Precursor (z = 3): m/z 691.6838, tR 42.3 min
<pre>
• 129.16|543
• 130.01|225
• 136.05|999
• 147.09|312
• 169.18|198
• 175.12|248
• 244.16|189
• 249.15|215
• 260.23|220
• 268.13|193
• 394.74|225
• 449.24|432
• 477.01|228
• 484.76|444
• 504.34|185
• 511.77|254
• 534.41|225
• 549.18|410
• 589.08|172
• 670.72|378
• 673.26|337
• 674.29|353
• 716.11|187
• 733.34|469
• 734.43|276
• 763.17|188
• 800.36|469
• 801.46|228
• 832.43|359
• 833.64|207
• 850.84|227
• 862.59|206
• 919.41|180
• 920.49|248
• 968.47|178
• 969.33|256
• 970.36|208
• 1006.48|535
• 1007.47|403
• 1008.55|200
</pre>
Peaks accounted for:
* 175.12 = y1+ +R
* 504.34 = y4+ +ELS
* 733.34 = y6+ +TQ
* 832.43 = y7+ +V
* 919.41 = y8+ +S
* 1006.48 = y9+ +S
* 589.08 = y11++ +AV
* 763.17 = y15++
* 549.18 = b4+
* 800.36 = b7+ +PPG
* 449.24 = b8++ +P
* 968.47 = b9+ +A
* 484.76 = b9++
* 534.41 = b10++ +V
* 670.72 = b13++ +SSV
* 244.16 = y2-H2O+
* 136.05 = immonium Y
* 734.43 = y6+ isotope
* 801.46 = b7+ isotope
* 1007.47 = y9+ isotope
First choice: YRNDPPGPAVSSVTQELSR
ID confidence: almost certain, 99%
Competing matches: none found
Modified residues: none
Chemical formula: C88H141N27O31
Calculated mass: 2072.0287 Da
Error: +0.4 ppm
Matched intensity: 58%
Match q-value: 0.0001
Neutral mass: 2072.030 Da

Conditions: Organism: Xenopus laevis. The sample: material: egg extract; extract: biotinylated H3.3 N-terminal tail peptide pull-down, streptavidin beads. enzyme=trypsin. Instrument and fragmentation method: Orbitrap Fusion, HCD. Fragment tolerance: 0.5 m/z.